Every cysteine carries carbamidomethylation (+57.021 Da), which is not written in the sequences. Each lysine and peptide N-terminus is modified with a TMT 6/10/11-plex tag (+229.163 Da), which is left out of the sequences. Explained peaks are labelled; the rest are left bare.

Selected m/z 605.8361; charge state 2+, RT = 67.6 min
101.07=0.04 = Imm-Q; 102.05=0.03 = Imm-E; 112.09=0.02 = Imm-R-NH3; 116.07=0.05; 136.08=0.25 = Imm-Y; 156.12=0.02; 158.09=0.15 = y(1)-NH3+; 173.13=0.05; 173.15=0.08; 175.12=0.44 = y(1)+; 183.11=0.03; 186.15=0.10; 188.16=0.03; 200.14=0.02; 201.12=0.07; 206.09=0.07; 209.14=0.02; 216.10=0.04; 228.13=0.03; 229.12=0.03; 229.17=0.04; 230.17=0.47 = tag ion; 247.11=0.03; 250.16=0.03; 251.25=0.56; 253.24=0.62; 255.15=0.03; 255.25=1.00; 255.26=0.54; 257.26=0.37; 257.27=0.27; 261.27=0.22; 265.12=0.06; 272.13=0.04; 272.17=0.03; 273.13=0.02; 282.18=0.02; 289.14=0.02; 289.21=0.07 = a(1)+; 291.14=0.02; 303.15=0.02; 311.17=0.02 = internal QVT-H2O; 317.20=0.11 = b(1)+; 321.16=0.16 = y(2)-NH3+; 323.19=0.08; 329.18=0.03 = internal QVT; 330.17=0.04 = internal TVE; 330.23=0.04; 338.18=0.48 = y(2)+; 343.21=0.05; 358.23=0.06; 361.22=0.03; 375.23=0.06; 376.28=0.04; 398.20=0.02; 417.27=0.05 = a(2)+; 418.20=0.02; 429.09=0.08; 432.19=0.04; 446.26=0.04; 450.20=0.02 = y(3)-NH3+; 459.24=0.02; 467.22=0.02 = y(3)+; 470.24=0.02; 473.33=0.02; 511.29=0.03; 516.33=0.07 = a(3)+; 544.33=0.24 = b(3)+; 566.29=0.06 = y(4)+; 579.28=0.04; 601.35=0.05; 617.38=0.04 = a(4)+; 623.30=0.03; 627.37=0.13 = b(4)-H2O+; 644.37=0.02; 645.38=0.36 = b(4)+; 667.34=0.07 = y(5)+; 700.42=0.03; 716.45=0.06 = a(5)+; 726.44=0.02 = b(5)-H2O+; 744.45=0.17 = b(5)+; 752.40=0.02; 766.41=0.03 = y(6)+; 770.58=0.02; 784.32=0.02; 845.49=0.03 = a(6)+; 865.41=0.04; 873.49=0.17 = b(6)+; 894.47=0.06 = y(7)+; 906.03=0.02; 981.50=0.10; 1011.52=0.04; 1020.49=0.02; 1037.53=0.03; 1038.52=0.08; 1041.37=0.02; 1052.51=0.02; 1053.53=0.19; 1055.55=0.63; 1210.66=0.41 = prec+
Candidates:
* SQVTVEYR, 0.99
Modifications: only the fixed ones; Molecular formula: C50[13C]4H88N13[15N]O17; Monoisotopic mass: 1209.6556 Da; Precursor error: +1.7 ppm; Matched intensity: 40%; Bonds covered: 7 of 7; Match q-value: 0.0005; Measured neutral mass: 1209.658 Da

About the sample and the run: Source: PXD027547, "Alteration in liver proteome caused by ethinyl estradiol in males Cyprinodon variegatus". Sample: Cyprinodon variegatus. Sample conditions: run type: fraction series; material: liver; sex: male; TMT mix: 5 ethinyl estradiol 100 ng/L pools and 5 solvent control (DMSO) pools; time: 7 days exposure. Proteolysis: trypsin. Instrument | LTQ Orbitrap Elite.